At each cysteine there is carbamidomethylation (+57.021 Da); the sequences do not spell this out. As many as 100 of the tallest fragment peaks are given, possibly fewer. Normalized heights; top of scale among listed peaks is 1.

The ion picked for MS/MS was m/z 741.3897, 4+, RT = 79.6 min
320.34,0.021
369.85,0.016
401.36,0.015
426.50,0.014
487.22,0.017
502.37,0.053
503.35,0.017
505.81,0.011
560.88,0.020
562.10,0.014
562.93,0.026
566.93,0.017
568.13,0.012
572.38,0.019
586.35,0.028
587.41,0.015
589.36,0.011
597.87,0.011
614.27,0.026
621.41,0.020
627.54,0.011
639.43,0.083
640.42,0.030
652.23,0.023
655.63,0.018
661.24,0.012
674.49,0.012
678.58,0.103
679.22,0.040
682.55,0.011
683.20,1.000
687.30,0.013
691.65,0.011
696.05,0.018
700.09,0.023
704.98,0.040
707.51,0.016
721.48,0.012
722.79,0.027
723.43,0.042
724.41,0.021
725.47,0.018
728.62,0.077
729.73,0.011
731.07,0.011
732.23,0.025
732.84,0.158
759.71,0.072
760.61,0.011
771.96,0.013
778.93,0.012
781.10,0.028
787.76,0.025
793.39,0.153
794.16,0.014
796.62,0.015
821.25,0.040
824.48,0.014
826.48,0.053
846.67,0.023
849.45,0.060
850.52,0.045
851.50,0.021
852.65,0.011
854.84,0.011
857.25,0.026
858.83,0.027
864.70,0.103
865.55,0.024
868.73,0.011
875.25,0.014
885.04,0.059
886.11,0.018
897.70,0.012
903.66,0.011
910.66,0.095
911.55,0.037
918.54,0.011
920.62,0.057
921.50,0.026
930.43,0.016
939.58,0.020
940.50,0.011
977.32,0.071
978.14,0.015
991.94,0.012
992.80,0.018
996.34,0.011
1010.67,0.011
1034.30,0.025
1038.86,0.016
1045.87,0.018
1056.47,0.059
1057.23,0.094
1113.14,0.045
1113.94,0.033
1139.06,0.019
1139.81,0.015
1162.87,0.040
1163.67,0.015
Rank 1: FSHDVTPIILAAHCQEYEIVHTLLR (confidence 0.99)
Theoretical neutral mass: 2961.5171 Da
Precursor error: +4.2 ppm
Backbone bonds with an ion: 11 of 24
Order taken from the database: F1-H3, D4-V5, T6-L10, C14-E16, Y17-E18, T22-R25
Matched peaks: 502.37 is y4, 503.35 is y4 M+1, 586.35 is b5, 587.41 is b5 M+1, 621.41 is y5-H2O, 639.43 is y5, 640.42 is y5 M+1, 781.10 is y12^2+, 793.39 is y20^3+, 849.45 is y13^2+, 864.70 is y22^3+, 885.04 is y14^2+, 910.66 is b16^2+, 920.62 is y15^2+, 1056.47 is b18^2+, 1113.14 is b19^2+

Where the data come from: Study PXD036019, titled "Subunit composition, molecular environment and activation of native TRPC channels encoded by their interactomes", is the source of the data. Organisms in this study: Mus musculus and Rattus norvegicus. Sample conditions: material: brain plasma membrane-enriched fraction; extract: solubilised in ComplexioLyte CL-91. Proteins were digested with trypsin. Fragment m/z values are accurate only to about 0.5.